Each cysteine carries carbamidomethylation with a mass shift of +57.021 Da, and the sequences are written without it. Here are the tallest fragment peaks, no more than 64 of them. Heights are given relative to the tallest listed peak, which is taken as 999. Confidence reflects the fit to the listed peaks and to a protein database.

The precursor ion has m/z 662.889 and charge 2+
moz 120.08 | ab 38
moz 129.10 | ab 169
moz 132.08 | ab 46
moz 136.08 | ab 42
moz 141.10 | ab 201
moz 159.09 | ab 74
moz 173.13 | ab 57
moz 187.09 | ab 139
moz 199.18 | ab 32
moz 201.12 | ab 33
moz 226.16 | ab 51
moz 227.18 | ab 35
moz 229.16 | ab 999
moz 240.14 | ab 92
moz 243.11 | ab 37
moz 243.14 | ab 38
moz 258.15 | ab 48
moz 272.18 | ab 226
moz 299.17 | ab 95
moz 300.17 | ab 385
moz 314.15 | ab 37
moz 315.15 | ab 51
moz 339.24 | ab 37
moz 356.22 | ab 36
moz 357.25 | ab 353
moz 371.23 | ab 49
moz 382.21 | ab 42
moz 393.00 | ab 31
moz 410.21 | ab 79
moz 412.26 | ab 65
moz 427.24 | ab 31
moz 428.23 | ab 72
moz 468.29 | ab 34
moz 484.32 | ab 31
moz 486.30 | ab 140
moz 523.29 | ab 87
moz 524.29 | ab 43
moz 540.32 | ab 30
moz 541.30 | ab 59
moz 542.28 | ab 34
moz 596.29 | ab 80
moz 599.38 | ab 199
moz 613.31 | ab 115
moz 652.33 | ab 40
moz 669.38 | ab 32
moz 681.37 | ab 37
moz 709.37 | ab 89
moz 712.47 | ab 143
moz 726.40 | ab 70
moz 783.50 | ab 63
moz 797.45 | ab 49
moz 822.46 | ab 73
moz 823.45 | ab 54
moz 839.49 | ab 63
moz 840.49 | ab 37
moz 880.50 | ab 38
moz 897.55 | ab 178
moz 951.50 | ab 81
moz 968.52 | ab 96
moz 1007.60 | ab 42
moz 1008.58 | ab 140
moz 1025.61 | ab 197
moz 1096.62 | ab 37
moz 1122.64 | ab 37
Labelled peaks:
m/z 229.16: y2
m/z 357.25: y3
m/z 486.30: y4
m/z 599.38: y5
m/z 712.47: y6
m/z 783.50: y7
m/z 897.55: y8
m/z 1025.61: y9
m/z 300.17: b2
m/z 428.23: b3
m/z 542.28: b4
m/z 613.31: b5
m/z 726.40: b6
m/z 968.52: b8
m/z 1096.62: b9
m/z 339.24: y3-H2O
m/z 468.29: y4-H2O
m/z 1007.60: y9-H2O
m/z 1008.58: y9-NH3
m/z 596.29: b5-NH3
m/z 709.37: b6-NH3
m/z 822.46: b7-NH3
m/z 951.50: b8-NH3
m/z 272.18: a2
m/z 199.18: int. LL-CO
m/z 226.16: int. KP
m/z 227.18: int. LL
m/z 240.14: int. EK-H2O
m/z 243.11: int. QN
m/z 243.14: int. LE
m/z 258.15: int. EK
m/z 299.17: int. NAL
m/z 314.15: int. QNA
m/z 315.15: int. WQ
m/z 356.22: int. LLE
m/z 371.23: int. LEK
m/z 412.26: int. NALL
m/z 484.32: int. LLEK
m/z 159.09: immonium W
Ranked matches:
1) LWQNALLEKPL: 99%
Formula: C63H101N15O16
Share of listed intensity explained: 75%
Protein: Protein Aster-B (GRAMD1B, Q3KR37)
Protein positions: 199-209
Species: Homo sapiens

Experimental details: The material is from Homo sapiens. Note that fragmentation was by HCD.